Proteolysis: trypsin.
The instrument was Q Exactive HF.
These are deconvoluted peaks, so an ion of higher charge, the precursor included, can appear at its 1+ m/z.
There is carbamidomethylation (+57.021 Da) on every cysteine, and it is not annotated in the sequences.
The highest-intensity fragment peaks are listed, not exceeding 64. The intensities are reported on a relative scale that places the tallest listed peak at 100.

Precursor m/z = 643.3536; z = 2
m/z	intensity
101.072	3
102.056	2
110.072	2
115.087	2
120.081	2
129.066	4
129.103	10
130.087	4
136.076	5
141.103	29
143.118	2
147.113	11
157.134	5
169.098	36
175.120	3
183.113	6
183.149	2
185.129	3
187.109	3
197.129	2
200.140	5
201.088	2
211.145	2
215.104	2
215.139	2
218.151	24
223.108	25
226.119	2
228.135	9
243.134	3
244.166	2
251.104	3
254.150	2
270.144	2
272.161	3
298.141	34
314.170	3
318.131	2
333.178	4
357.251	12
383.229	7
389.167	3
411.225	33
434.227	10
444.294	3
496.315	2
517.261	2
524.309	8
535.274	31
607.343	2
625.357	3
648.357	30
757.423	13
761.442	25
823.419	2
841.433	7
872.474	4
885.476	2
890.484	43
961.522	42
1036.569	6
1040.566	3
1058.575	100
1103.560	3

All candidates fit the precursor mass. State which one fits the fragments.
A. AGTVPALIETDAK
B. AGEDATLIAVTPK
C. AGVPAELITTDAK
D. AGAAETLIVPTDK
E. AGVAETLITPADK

It's C: AGVPAELITTDAK.

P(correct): 99%
What each peak is:
- 101.072: a2
- 102.056: imm(E)
- 129.066: b2
- 129.103: y1-H2O
- 130.087: y1-NH3
- 141.103: internal PA-CO
- 147.113: y1
- 169.098: internal PA
- 197.129: internal VP
- 200.140: a3
- 201.088: internal AE
- 215.139: internal IT
- 218.151: y2
- 228.135: b3
- 243.134: internal EL
- 254.150: internal GVP
- 298.141: internal PAE
- 314.170: internal AEL
- 318.131: internal TTD
- 333.178: y3
- 389.167: internal TTDA
- 411.225: internal PAEL
- 434.227: y4
- 517.261: y5-H2O
- 524.309: internal PAELI
- 535.274: y5
- 625.357: internal PAELIT
- 648.357: y6
- 761.442: y7
- 872.474: y8-H2O
- 890.484: y8
- 961.522: y9
- 1040.566: y10-H2O
- 1058.575: y10